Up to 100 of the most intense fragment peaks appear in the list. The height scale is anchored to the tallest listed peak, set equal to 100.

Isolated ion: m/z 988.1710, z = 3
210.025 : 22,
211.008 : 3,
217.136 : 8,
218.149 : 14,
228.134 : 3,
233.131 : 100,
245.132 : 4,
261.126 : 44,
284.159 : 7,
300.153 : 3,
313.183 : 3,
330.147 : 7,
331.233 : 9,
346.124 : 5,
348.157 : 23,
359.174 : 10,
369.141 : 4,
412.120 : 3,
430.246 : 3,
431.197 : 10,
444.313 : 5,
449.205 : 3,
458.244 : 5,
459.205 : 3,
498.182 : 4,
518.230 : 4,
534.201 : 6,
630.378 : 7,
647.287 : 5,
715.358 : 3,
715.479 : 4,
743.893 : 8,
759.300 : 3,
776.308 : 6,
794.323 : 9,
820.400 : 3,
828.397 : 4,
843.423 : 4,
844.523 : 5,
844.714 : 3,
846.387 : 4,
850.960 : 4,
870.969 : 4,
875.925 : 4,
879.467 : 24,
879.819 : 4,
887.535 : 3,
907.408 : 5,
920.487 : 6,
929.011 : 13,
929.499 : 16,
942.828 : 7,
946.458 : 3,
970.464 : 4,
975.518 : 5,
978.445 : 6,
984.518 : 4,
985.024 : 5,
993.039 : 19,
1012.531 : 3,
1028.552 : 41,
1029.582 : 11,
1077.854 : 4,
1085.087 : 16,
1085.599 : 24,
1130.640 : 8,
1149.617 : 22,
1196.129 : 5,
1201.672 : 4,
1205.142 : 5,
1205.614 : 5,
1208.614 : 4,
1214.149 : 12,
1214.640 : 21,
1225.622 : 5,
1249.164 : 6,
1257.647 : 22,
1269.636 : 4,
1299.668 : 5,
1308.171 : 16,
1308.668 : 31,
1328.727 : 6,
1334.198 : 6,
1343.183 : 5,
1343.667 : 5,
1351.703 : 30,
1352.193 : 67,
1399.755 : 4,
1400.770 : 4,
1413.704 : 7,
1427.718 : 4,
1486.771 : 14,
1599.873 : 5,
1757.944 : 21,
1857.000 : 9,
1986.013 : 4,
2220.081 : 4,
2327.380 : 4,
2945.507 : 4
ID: M(ox)ISTSEEIAQVGTISANGEREIGELIAK
Certainty: very high, 99%
Modified residues: oxidation on M1 | Chemical formula: C124H212N34O47S | Error: -1.8 ppm | Stretches of unproven order: M1-I2, N17-E21, G23-E24, A27-K28
Identified fragments:
218.149	y2
228.134	internal-QV
233.131	a2
261.126	b2
284.159	b3-64
300.153	internal-EIG
313.183	internal-IAQ
330.147	b3-18
331.233	y3
346.124	internal-SEE
348.157	b3
431.197	b4-18
444.313	y4
449.205	b4
459.205	internal-SEEI
518.230	b5-18
630.378	y6
743.893	y14^2+
776.308	b7-18
794.323	b7
850.960	y16^2+
870.969	y17-17^2+
879.467	y17^2+
907.408	b8
920.487	y18-17^2+
929.011	y18^2+
929.499	y18^2+ M+1
978.445	b9
984.518	y19-17^2+
985.024	y19-17^2+ M+1
993.039	y19^2+
1028.552	y20^2+
1085.087	y21^2+
1085.599	y21^2+ M+1
1149.617	y22^2+
1205.142	y23-18^2+
1214.149	y23^2+
1214.640	y23^2+ M+1
1249.164	y24-17^2+
1257.647	y24^2+
1299.668	y25-17^2+
1308.171	y25^2+
1308.668	y25^2+ M+1
1328.727	y12
1343.183	y26-17^2+
1343.667	y26-17^2+ M+1
1351.703	y26^2+
1352.193	y26^2+ M+1
1399.755	y13
1400.770	y13 M+1
1486.771	y14
1599.873	y15
1757.944	y17
1857.000	y18
2220.081	b21

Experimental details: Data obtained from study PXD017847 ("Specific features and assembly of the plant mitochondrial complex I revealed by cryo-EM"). The analysed material came from Brassica oleracea var. botrytis. These spectra were measured on Q Exactive.